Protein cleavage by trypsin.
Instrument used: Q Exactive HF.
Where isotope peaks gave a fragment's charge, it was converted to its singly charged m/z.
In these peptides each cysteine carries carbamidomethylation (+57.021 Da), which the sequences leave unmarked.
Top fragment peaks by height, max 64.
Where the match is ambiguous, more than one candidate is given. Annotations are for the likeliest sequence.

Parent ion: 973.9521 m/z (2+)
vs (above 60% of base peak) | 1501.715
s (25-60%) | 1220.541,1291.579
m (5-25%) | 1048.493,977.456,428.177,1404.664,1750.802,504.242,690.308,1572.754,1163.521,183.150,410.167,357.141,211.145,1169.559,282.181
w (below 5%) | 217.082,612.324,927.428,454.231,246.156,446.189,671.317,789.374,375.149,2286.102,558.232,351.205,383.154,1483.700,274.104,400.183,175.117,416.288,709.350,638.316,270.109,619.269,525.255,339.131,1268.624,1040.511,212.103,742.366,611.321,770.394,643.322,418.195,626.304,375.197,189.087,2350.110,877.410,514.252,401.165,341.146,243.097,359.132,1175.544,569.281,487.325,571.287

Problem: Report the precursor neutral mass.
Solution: 1945.890 Da, i.e. (m/z − 1.00728) × 2.

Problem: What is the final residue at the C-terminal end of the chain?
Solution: Arginine, i.e. R.

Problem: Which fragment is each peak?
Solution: y1 at 175.117, y2 at 246.156, y3 at 375.197, y4 at 504.242, y5 at 619.269, y6 at 690.308, y7 at 789.374, y9 at 977.456, y10 at 1048.493, y11 at 1163.521, y12 at 1220.541, y13 at 1291.579, y14 at 1404.664, y15 at 1501.715, y16 at 1572.754, b2 at 217.082, b3 at 274.104, b4 at 375.149, b5 at 446.189, y15-H2O at 1483.700, b4-H2O at 357.141, b5-H2O at 428.177, b7-H2O at 638.316, b8-H2O at 709.350, a2 at 189.087, a5 at 418.195, internal PL-CO at 183.150, internal PL at 211.145, internal APL at 282.181, internal PLAGD at 454.231

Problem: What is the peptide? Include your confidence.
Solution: SEGTAPLAGDATSVADEEAR
Reliability: 0.99
Alternatives: none

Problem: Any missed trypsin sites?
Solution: Zero.

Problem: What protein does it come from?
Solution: T-protein (tyrA, A0ABY3YUW0), residues 2 to 21.